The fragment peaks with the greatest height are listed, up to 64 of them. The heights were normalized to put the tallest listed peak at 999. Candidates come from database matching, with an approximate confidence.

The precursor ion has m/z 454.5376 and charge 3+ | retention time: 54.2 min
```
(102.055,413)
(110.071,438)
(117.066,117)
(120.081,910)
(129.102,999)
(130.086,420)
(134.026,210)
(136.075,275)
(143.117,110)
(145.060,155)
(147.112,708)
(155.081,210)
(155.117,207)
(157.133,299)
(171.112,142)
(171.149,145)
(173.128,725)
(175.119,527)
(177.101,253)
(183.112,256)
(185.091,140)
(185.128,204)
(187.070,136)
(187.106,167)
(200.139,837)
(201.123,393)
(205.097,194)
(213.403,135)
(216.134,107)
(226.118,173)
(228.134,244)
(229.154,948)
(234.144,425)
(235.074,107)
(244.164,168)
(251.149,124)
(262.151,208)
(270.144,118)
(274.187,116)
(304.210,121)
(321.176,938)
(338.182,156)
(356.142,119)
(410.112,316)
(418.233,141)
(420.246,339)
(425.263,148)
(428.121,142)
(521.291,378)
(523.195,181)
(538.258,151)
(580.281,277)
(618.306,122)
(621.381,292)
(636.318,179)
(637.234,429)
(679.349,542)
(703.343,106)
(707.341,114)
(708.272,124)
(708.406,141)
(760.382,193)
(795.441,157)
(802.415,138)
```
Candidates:
#1 EC(cm)HLNADTVSSK: confident
Monoisotopic mass: 1360.5929 Da; Precursor error: -1.4 ppm; Explained intensity: 36%; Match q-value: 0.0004
Ion assignments: y1-18 at 129.102 | y3 at 321.176 | y1 at 147.112 | immonium H at 110.071 | b5-18 at 637.234 | y2 at 234.144 | y1-17 at 130.086 | a1 at 102.055 | y5 at 521.291 | y4 at 420.246 | b3-18 at 410.112 | b4-18 at 523.195 | y6 at 636.318 | b3 at 428.121 | b6-18 at 708.272 | y6-18 at 618.306 | y2-18 at 216.134

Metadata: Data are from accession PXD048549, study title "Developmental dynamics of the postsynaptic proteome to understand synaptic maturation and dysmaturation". The study covers Callithrix jacchus and Mus musculus. The study tracks how the protein composition of the postsynaptic density changes during brain development in mice (2 to 12 weeks) and common marmosets (0 to 24 months) using label-free proteomics of purified postsynaptic density fractions. This dataset holds a single marmoset brain run, so it supports no within-dataset comparison. Sample conditions: health: normal; time: adult; extract: postsynaptic density fraction. Digestion was done with trypsin. The instrument in this experiment was Q Exactive HF-X; ions were fragmented by HCD.